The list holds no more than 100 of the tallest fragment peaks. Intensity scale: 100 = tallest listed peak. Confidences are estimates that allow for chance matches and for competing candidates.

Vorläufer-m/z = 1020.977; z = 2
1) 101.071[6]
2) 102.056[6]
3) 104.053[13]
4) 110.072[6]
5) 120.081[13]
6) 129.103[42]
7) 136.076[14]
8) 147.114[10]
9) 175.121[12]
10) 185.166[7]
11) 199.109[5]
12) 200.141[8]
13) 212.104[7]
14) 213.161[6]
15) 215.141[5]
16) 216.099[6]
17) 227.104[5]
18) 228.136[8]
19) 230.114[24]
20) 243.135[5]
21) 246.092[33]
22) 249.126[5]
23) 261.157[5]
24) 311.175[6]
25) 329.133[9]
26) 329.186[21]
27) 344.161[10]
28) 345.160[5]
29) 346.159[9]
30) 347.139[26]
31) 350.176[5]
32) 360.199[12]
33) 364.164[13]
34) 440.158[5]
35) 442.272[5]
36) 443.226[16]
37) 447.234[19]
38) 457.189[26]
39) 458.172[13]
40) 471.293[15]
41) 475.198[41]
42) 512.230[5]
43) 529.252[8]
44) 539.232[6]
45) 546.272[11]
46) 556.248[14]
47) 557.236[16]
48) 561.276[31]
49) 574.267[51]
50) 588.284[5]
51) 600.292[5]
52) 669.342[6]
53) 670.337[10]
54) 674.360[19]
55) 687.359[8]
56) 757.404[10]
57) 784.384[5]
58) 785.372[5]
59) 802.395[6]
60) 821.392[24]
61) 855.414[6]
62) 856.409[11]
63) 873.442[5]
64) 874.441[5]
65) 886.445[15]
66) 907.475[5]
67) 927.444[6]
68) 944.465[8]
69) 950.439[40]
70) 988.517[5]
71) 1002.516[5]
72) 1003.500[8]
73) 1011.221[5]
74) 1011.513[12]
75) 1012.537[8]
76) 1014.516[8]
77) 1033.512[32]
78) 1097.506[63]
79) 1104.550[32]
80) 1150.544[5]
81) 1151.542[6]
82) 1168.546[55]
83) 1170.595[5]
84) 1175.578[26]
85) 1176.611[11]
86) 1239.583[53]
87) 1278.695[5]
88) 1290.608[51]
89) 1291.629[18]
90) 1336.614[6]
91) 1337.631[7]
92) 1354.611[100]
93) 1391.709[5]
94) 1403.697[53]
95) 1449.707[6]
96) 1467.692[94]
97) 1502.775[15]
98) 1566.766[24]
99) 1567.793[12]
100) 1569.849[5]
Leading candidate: MNTQVIDAAFEM[+15.9949]INSGQR
Certainty: about even
Could also be: MNTQVLDAAFEM[+15.9949]INSGQR (about even)
The I/L forms fit the peaks equally well.
Measured neutral mass: 2039.939 Da
Peak identities for the first candidate: [(1354.611, "y12"), (1467.692, "y13"), (1097.506, "y9"), (1168.546, "y10"), (1239.583, "y11"), (1403.697, "y13-CH4SO"), (1290.608, "y12-CH4SO"), (574.267, "b5"), (475.198, "b4"), (950.439, "y8"), (246.092, "b2"), (1033.512, "y9-CH4SO"), (1104.550, "y10-CH4SO"), (561.276, "y5"), (1175.578, "y11-CH4SO"), (347.139, "b3"), (457.189, "b4-H2O"), (821.392, "y7"), (1566.766, "y14"), (230.114, "int TQ"), (329.186, "int TQV"), (674.360, "y6"), (447.234, "y4"), (443.226, "int NTQV"), (557.236, "b5-NH3"), (886.445, "y8-CH4SO"), (1502.775, "y14-CH4SO"), (458.172, "b4-NH3"), (104.053, "imm. M"), (120.081, "imm. F"), (360.199, "y3"), (175.121, "y1"), (546.272, "a5"), (329.133, "b3-H2O"), (228.136, "int QV"), (200.141, "int QV-CO"), (185.166, "int VI-CO"), (212.104, "int TQ-H2O"), (1151.542, "y10-H2O iso1"), (101.071, "imm. Q"), (855.414, "b8-H2O"), (216.099, "int NT"), (102.056, "imm. E"), (213.161, "int VI"), (669.342, "b6-H2O"), (1150.544, "y10-H2O")]

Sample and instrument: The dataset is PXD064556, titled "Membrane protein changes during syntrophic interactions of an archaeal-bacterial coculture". The study covers Nitratidesulfovibrio vulgaris str. Hildenborough and Methanococcus maripaludis S2. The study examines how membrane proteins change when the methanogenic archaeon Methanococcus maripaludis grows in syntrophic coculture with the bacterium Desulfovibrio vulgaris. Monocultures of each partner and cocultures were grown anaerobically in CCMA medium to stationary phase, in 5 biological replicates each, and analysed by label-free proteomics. Conditions of this sample: treatment: monoculture; material: whole cells; medium: CCMA medium, anaerobic, 37 °C; time: stationary phase. The protease used was trypsin. Data were collected with HCD fragmentation on Orbitrap Exploris 480.